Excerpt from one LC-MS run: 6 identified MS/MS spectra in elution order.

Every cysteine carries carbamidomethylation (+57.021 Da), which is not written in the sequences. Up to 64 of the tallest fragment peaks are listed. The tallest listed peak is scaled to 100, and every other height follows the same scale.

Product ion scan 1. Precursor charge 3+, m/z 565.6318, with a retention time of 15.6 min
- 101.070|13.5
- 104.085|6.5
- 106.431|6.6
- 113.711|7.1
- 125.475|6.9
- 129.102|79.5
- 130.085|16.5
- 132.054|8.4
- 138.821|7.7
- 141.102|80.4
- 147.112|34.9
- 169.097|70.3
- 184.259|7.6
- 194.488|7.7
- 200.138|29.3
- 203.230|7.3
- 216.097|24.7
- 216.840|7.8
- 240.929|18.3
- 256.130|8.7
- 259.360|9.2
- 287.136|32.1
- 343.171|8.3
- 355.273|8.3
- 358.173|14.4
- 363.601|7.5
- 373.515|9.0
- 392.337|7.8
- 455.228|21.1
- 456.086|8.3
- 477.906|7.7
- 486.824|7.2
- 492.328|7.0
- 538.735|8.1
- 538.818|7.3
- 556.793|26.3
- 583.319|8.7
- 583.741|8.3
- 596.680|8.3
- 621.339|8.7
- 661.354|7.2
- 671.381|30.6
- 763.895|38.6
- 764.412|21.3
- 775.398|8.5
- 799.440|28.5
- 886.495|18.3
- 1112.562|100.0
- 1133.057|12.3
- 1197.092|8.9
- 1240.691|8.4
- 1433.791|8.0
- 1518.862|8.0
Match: PASQAKPESQPRAAEK
Posterior probability: 90%
Mass error: -0.7 ppm
Residues the ladder does not order: P1-A2, Q4-A5, P7-S9, P11-E15
Peak labels:
- 101.070|13.5 "Imm-Q"
- 104.085|6.5 "none"
- 106.431|6.6 "none"
- 113.711|7.1 "none"
- 125.475|6.9 "none"
- 129.102|79.5 "y1-H2O"
- 130.085|16.5 "y1-NH3"
- 132.054|8.4 "none"
- 138.821|7.7 "none"
- 141.102|80.4 "a2"
- 147.112|34.9 "y1"
- 169.097|70.3 "b2"
- 184.259|7.6 "none"
- 194.488|7.7 "none"
- 200.138|29.3 "internal AK"
- 203.230|7.3 "none"
- 216.097|24.7 "internal SQ"
- 216.840|7.8 "none"
- 240.929|18.3 "none"
- 256.130|8.7 "b3"
- 259.360|9.2 "none"
- 287.136|32.1 "internal ASQ"
- 343.171|8.3 "none"
- 355.273|8.3 "none"
- 358.173|14.4 "internal ASQA"
- 363.601|7.5 "none"
- 373.515|9.0 "none"
- 392.337|7.8 "none"
- 455.228|21.1 "b5"
- 456.086|8.3 "none"
- 477.906|7.7 "none"
- 486.824|7.2 "none"
- 492.328|7.0 "none"
- 538.735|8.1 "none"
- 538.818|7.3 "none"
- 556.793|26.3 "y10(2+)"
- 583.319|8.7 "b6"
- 583.741|8.3 "none"
- 596.680|8.3 "none"
- 621.339|8.7 "none"
- 661.354|7.2 "none"
- 671.381|30.6 "y6"
- 763.895|38.6 "y14(2+)"
- 764.412|21.3 "none"
- 775.398|8.5 "none"
- 799.440|28.5 "y7"
- 886.495|18.3 "none"
- 1112.562|100.0 "y10"
- 1133.057|12.3 "none"
- 1197.092|8.9 "none"
- 1240.691|8.4 "none"
- 1433.791|8.0 "none"
- 1518.862|8.0 "none"

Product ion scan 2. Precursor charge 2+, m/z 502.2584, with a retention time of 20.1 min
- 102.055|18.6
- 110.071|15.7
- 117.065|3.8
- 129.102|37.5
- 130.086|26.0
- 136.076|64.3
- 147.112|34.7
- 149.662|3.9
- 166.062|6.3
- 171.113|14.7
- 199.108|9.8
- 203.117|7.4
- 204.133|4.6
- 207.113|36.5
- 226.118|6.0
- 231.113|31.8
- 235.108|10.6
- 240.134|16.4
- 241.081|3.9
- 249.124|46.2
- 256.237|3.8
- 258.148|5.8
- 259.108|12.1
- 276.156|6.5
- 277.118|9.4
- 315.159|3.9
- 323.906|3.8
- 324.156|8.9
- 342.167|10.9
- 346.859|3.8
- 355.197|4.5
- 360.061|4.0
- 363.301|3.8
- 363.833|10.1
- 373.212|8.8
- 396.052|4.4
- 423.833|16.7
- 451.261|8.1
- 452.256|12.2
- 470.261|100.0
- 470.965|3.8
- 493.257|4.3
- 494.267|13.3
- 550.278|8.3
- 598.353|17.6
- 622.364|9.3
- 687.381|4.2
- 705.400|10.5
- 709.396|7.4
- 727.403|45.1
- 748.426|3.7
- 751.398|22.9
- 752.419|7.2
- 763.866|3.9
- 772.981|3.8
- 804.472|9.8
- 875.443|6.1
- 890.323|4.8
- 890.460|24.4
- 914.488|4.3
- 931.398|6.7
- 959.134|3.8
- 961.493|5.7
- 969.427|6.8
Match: [Acetyl]-AYEKPPEK
Posterior probability: 99%
Mass error: +0.0 ppm
Residues the ladder does not order: none
Peak labels:
- 102.055|18.6 "Imm-E"
- 110.071|15.7 "none"
- 117.065|3.8 "none"
- 129.102|37.5 "y1-H2O"
- 130.086|26.0 "y1-NH3"
- 136.076|64.3 "Imm-Y"
- 147.112|34.7 "y1"
- 149.662|3.9 "none"
- 166.062|6.3 "none"
- 171.113|14.7 "none"
- 199.108|9.8 "none"
- 203.117|7.4 "none"
- 204.133|4.6 "none"
- 207.113|36.5 "none"
- 226.118|6.0 "none"
- 231.113|31.8 "none"
- 235.108|10.6 "none"
- 240.134|16.4 "none"
- 241.081|3.9 "none"
- 249.124|46.2 "a2"
- 256.237|3.8 "none"
- 258.148|5.8 "y2-H2O"
- 259.108|12.1 "b2-H2O"
- 276.156|6.5 "y2"
- 277.118|9.4 "b2"
- 315.159|3.9 "none"
- 323.906|3.8 "none"
- 324.156|8.9 "internal PPE"
- 342.167|10.9 "none"
- 346.859|3.8 "none"
- 355.197|4.5 "y3-H2O"
- 360.061|4.0 "none"
- 363.301|3.8 "none"
- 363.833|10.1 "none"
- 373.212|8.8 "y3"
- 396.052|4.4 "none"
- 423.833|16.7 "none"
- 451.261|8.1 "none"
- 452.256|12.2 "y4-H2O"
- 470.261|100.0 "y4"
- 470.965|3.8 "none"
- 493.257|4.3 "parent-H2O(2+)"
- 494.267|13.3 "none"
- 550.278|8.3 "none"
- 598.353|17.6 "y5"
- 622.364|9.3 "none"
- 687.381|4.2 "none"
- 705.400|10.5 "none"
- 709.396|7.4 "y6-H2O"
- 727.403|45.1 "y6"
- 748.426|3.7 "none"
- 751.398|22.9 "none"
- 752.419|7.2 "none"
- 763.866|3.9 "none"
- 772.981|3.8 "none"
- 804.472|9.8 "none"
- 875.443|6.1 "none"
- 890.323|4.8 "none"
- 890.460|24.4 "y7"
- 914.488|4.3 "none"
- 931.398|6.7 "none"
- 959.134|3.8 "none"
- 961.493|5.7 "none"
- 969.427|6.8 "none"

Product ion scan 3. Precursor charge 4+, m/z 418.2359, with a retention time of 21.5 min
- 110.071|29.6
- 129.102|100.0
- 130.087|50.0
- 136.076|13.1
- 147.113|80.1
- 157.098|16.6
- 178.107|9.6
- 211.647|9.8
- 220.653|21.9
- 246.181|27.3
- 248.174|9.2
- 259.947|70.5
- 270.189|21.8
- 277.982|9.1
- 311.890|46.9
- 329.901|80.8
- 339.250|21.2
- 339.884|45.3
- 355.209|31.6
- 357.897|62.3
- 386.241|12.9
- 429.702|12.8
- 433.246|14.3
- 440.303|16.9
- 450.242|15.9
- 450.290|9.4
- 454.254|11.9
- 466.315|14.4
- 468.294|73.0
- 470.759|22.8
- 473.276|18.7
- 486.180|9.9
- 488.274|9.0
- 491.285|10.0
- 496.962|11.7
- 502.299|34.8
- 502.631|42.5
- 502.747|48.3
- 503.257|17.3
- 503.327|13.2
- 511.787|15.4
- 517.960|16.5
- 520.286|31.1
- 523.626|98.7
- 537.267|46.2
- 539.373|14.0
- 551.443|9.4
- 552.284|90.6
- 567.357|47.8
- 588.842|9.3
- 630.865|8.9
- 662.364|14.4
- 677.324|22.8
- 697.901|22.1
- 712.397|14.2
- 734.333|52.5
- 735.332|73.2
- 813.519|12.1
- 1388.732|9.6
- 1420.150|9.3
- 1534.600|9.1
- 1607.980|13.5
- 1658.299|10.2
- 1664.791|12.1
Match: TPRIVVSRSHSGM[Oxidation]VK
Posterior probability: 99%
Mass error: +3.1 ppm
Residues the ladder does not order: S7-H10, G12-M13
Peak labels:
- 110.071|29.6 "Imm-H"
- 129.102|100.0 "y1-H2O"
- 130.087|50.0 "y1-NH3"
- 136.076|13.1 "none"
- 147.113|80.1 "y1"
- 157.098|16.6 "none"
- 178.107|9.6 "b3(2+)"
- 211.647|9.8 "none"
- 220.653|21.9 "none"
- 246.181|27.3 "y2"
- 248.174|9.2 "none"
- 259.947|70.5 "none"
- 270.189|21.8 "none"
- 277.982|9.1 "none"
- 311.890|46.9 "none"
- 329.901|80.8 "none"
- 339.250|21.2 "none"
- 339.884|45.3 "none"
- 355.209|31.6 "b3"
- 357.897|62.3 "none"
- 386.241|12.9 "y4-CH4SO"
- 429.702|12.8 "none"
- 433.246|14.3 "none"
- 440.303|16.9 "none"
- 450.242|15.9 "y4"
- 450.290|9.4 "b4-H2O"
- 454.254|11.9 "none"
- 466.315|14.4 "internal PRIV"
- 468.294|73.0 "b4"
- 470.759|22.8 "none"
- 473.276|18.7 "none"
- 486.180|9.9 "none"
- 488.274|9.0 "none"
- 491.285|10.0 "y13(3+)"
- 496.962|11.7 "none"
- 502.299|34.8 "none"
- 502.631|42.5 "none"
- 502.747|48.3 "y9(2+)"
- 503.257|17.3 "none"
- 503.327|13.2 "none"
- 511.787|15.4 "none"
- 517.960|16.5 "none"
- 520.286|31.1 "y10-CH4SO(2+)"
- 523.626|98.7 "y14(3+)"
- 537.267|46.2 "y5"
- 539.373|14.0 "none"
- 551.443|9.4 "none"
- 552.284|90.6 "y10(2+)"
- 567.357|47.8 "b5"
- 588.842|9.3 "none"
- 630.865|8.9 "none"
- 662.364|14.4 "none"
- 677.324|22.8 "none"
- 697.901|22.1 "none"
- 712.397|14.2 "none"
- 734.333|52.5 "none"
- 735.332|73.2 "none"
- 813.519|12.1 "none"
- 1388.732|9.6 "none"
- 1420.150|9.3 "none"
- 1534.600|9.1 "none"
- 1607.980|13.5 "none"
- 1658.299|10.2 "none"
- 1664.791|12.1 "none"

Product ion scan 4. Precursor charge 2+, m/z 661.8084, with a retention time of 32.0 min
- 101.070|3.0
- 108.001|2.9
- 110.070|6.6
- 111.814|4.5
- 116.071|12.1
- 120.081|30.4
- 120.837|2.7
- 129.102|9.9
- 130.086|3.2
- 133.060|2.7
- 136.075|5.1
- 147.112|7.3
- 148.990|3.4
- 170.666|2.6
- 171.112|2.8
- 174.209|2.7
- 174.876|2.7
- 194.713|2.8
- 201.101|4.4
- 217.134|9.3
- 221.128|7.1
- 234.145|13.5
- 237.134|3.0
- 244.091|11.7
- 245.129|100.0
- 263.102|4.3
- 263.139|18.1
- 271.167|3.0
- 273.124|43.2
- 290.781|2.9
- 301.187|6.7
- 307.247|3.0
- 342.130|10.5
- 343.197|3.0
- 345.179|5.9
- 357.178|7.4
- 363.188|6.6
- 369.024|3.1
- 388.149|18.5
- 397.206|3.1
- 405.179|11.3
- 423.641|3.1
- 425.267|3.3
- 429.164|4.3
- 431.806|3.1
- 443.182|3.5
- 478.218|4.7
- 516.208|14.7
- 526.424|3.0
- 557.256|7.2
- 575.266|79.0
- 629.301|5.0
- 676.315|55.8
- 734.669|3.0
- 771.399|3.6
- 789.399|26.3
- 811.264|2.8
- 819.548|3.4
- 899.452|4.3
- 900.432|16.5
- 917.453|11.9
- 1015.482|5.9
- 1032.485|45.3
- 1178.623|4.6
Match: [Acetyl]-TFDQLTPDESK
Posterior probability: 99%
Mass error: -1.2 ppm
Residues the ladder does not order: T1-F2
Peak labels:
- 101.070|3.0 "Imm-Q"
- 108.001|2.9 "none"
- 110.070|6.6 "none"
- 111.814|4.5 "none"
- 116.071|12.1 "a1"
- 120.081|30.4 "Imm-F"
- 120.837|2.7 "none"
- 129.102|9.9 "y1-H2O"
- 130.086|3.2 "y1-NH3"
- 133.060|2.7 "none"
- 136.075|5.1 "none"
- 147.112|7.3 "y1"
- 148.990|3.4 "none"
- 170.666|2.6 "none"
- 171.112|2.8 "none"
- 174.209|2.7 "none"
- 174.876|2.7 "none"
- 194.713|2.8 "none"
- 201.101|4.4 "none"
- 217.134|9.3 "none"
- 221.128|7.1 "none"
- 234.145|13.5 "y2"
- 237.134|3.0 "none"
- 244.091|11.7 "internal DQ"
- 245.129|100.0 "none"
- 263.102|4.3 "internal FD"
- 263.139|18.1 "a2"
- 271.167|3.0 "none"
- 273.124|43.2 "b2-H2O"
- 290.781|2.9 "none"
- 301.187|6.7 "none"
- 307.247|3.0 "none"
- 342.130|10.5 "internal PDE"
- 343.197|3.0 "internal QLT"
- 345.179|5.9 "y3-H2O"
- 357.178|7.4 "internal DQL"
- 363.188|6.6 "y3"
- 369.024|3.1 "none"
- 388.149|18.5 "b3-H2O"
- 397.206|3.1 "none"
- 405.179|11.3 "none"
- 423.641|3.1 "none"
- 425.267|3.3 "none"
- 429.164|4.3 "internal PDES"
- 431.806|3.1 "none"
- 443.182|3.5 "none"
- 478.218|4.7 "y4"
- 516.208|14.7 "b4-H2O"
- 526.424|3.0 "none"
- 557.256|7.2 "y5-H2O"
- 575.266|79.0 "y5"
- 629.301|5.0 "none"
- 676.315|55.8 "y6"
- 734.669|3.0 "none"
- 771.399|3.6 "none"
- 789.399|26.3 "y7"
- 811.264|2.8 "none"
- 819.548|3.4 "none"
- 899.452|4.3 "y8-H2O"
- 900.432|16.5 "y8-NH3"
- 917.453|11.9 "y8"
- 1015.482|5.9 "none"
- 1032.485|45.3 "y9"
- 1178.623|4.6 "none"

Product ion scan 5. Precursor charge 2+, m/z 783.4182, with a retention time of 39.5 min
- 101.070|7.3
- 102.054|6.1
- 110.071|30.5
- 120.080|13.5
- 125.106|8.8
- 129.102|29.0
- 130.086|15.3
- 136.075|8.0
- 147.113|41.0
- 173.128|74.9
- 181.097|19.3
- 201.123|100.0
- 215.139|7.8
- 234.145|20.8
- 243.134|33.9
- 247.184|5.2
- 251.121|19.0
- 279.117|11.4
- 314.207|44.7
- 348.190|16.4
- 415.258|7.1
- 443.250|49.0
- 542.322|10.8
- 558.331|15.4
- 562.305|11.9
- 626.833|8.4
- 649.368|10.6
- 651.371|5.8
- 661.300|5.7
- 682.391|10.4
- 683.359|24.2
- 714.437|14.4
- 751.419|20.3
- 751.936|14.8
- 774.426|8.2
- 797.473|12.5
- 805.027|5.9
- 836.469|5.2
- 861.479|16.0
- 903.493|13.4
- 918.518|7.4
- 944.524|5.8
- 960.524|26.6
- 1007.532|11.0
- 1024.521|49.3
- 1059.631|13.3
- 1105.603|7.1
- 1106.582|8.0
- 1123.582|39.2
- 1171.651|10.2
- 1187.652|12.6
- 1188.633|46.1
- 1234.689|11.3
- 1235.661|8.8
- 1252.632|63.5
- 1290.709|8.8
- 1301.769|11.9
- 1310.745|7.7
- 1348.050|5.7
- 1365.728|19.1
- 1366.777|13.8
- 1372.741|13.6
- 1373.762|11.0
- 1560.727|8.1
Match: SLIEVYM[Oxidation]RPLSNK
Posterior probability: 99%
Mass error: -4.1 ppm
Residues the ladder does not order: S1-L2, Y6-M7, P9-L10, S11-N12
Peak labels:
- 101.070|7.3 "none"
- 102.054|6.1 "Imm-E"
- 110.071|30.5 "none"
- 120.080|13.5 "none"
- 125.106|8.8 "none"
- 129.102|29.0 "y1-H2O"
- 130.086|15.3 "y1-NH3"
- 136.075|8.0 "Imm-Y"
- 147.113|41.0 "y1"
- 173.128|74.9 "a2"
- 181.097|19.3 "none"
- 201.123|100.0 "b2"
- 215.139|7.8 "internal IE-CO"
- 234.145|20.8 "none"
- 243.134|33.9 "internal IE"
- 247.184|5.2 "none"
- 251.121|19.0 "none"
- 279.117|11.4 "none"
- 314.207|44.7 "b3"
- 348.190|16.4 "y3"
- 415.258|7.1 "a4"
- 443.250|49.0 "b4"
- 542.322|10.8 "b5"
- 558.331|15.4 "y5"
- 562.305|11.9 "y9(2+)"
- 626.833|8.4 "y10(2+)"
- 649.368|10.6 "none"
- 651.371|5.8 "none"
- 661.300|5.7 "none"
- 682.391|10.4 "none"
- 683.359|24.2 "y11(2+)"
- 714.437|14.4 "y6"
- 751.419|20.3 "parent-CH4SO(2+)"
- 751.936|14.8 "none"
- 774.426|8.2 "parent-H2O(2+)"
- 797.473|12.5 "none"
- 805.027|5.9 "none"
- 836.469|5.2 "none"
- 861.479|16.0 "none"
- 903.493|13.4 "none"
- 918.518|7.4 "none"
- 944.524|5.8 "b8-CH4SO"
- 960.524|26.6 "y8-CH4SO"
- 1007.532|11.0 "none"
- 1024.521|49.3 "y8"
- 1059.631|13.3 "none"
- 1105.603|7.1 "y9-H2O"
- 1106.582|8.0 "y9-NH3"
- 1123.582|39.2 "y9"
- 1171.651|10.2 "none"
- 1187.652|12.6 "none"
- 1188.633|46.1 "y10-CH4SO"
- 1234.689|11.3 "none"
- 1235.661|8.8 "none"
- 1252.632|63.5 "y10"
- 1290.709|8.8 "none"
- 1301.769|11.9 "none"
- 1310.745|7.7 "none"
- 1348.050|5.7 "none"
- 1365.728|19.1 "y11"
- 1366.777|13.8 "none"
- 1372.741|13.6 "none"
- 1373.762|11.0 "none"
- 1560.727|8.1 "none"

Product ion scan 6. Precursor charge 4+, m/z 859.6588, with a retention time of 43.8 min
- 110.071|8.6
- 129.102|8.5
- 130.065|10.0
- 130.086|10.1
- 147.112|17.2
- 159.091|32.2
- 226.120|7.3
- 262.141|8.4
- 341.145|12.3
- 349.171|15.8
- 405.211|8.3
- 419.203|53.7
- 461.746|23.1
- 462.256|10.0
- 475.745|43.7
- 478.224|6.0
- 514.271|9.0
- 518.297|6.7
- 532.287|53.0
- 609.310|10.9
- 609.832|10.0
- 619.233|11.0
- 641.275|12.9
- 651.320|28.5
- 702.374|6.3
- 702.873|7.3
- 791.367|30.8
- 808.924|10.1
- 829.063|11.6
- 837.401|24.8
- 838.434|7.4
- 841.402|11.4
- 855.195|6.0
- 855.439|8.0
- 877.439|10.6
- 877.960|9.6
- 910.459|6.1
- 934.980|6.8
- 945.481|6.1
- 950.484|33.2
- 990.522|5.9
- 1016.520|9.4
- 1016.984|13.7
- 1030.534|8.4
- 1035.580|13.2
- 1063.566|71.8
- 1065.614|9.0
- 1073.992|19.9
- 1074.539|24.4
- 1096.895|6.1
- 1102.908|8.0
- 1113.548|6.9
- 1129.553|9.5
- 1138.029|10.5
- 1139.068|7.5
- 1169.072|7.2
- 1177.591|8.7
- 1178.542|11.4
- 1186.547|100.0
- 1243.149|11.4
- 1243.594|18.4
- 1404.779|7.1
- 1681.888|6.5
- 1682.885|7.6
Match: DEIRHWILPQDYDHAQAEARHLVYESDK as its M+1 isotope
Posterior probability: 90%
Residues the ladder does not order: D1-H5, D11-D13, H14-E18, A19-V23, Y24-E25
Peak labels:
- 110.071|8.6 "Imm-H"
- 129.102|8.5 "y1-H2O"
- 130.065|10.0 "none"
- 130.086|10.1 "y1-NH3"
- 147.112|17.2 "y1"
- 159.091|32.2 "Imm-W"
- 226.120|7.3 "internal PQ"
- 262.141|8.4 "y2"
- 341.145|12.3 "internal PQD"
- 349.171|15.8 "y3"
- 405.211|8.3 "none"
- 419.203|53.7 "b6(2+)"
- 461.746|23.1 "none"
- 462.256|10.0 "none"
- 475.745|43.7 "b7(2+)"
- 478.224|6.0 "none"
- 514.271|9.0 "none"
- 518.297|6.7 "none"
- 532.287|53.0 "b8(2+)"
- 609.310|10.9 "y10(2+)"
- 609.832|10.0 "none"
- 619.233|11.0 "internal PQDYD"
- 641.275|12.9 "y5"
- 651.320|28.5 "b5"
- 702.374|6.3 "none"
- 702.873|7.3 "none"
- 791.367|30.8 "y20(3+)"
- 808.924|10.1 "none"
- 829.063|11.6 "y21(3+)"
- 837.401|24.8 "b6"
- 838.434|7.4 "none"
- 841.402|11.4 "b13(2+)"
- 855.195|6.0 "none"
- 855.439|8.0 "none"
- 877.439|10.6 "y15(2+)"
- 877.960|9.6 "none"
- 910.459|6.1 "none"
- 934.980|6.8 "none"
- 945.481|6.1 "none"
- 950.484|33.2 "b7"
- 990.522|5.9 "none"
- 1016.520|9.4 "none"
- 1016.984|13.7 "none"
- 1030.534|8.4 "none"
- 1035.580|13.2 "none"
- 1063.566|71.8 "b8"
- 1065.614|9.0 "none"
- 1073.992|19.9 "y18(2+)"
- 1074.539|24.4 "none"
- 1096.895|6.1 "none"
- 1102.908|8.0 "none"
- 1113.548|6.9 "none"
- 1129.553|9.5 "y9-NH3"
- 1138.029|10.5 "y19(2+)"
- 1139.068|7.5 "none"
- 1169.072|7.2 "none"
- 1177.591|8.7 "none"
- 1178.542|11.4 "none"
- 1186.547|100.0 "y20(2+)"
- 1243.149|11.4 "none"
- 1243.594|18.4 "none"
- 1404.779|7.1 "none"
- 1681.888|6.5 "none"
- 1682.885|7.6 "none"

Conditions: The sample was sourced from Homo sapiens. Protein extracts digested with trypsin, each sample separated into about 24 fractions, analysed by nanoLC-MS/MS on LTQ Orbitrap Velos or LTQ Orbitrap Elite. The protein sample was treated with trypsin for digestion. Dissociation method: HCD.